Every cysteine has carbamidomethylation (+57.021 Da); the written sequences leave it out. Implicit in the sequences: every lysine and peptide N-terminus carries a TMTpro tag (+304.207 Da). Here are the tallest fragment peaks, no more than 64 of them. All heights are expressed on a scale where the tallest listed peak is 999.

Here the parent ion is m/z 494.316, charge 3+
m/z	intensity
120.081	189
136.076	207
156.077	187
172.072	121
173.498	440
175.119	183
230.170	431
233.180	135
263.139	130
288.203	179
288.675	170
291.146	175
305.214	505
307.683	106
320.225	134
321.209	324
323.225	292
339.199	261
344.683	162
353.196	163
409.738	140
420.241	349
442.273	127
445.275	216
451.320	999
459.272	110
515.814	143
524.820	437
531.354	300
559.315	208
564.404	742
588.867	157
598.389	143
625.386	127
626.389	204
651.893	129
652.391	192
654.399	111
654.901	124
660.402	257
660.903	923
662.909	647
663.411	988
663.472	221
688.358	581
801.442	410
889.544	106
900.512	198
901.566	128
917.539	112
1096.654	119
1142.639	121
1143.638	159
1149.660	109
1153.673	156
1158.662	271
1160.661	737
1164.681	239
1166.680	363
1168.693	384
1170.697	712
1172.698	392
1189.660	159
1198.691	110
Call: DRELVLK, secure
PTMs: only the fixed ones; Formula: C54[13C]14H119N13[15N]4O18; Matched intensity: 31%; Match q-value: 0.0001; Protein: RILP-like protein 1 (Rilpl1, D3ZUQ0); Species: Rattus norvegicus; Observed mass: 1479.926 Da; Stretches of unproven order: none
Annotated peaks: b2++ = 288.675; intact tag = 305.214; b3-NH3++ = 344.683; b3++ = 353.196; b4++ = 409.738; b1 = 420.241; y1 = 451.320; b5++ = 459.272; b6++ = 515.814; y6++ = 531.354; b2-NH3 = 559.315; y2 = 564.404; y3 = 663.472; b3-NH3 = 688.358; b4-NH3 = 801.442; a5 = 889.544; b5-NH3 = 900.512; b5 = 917.539

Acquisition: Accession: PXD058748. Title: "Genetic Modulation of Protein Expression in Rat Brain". Species sampled: Rattus norvegicus. The sample: material: whole brain. Protease used: trypsin. Acquisition details: instrument Orbitrap Fusion, fragmentation HCD.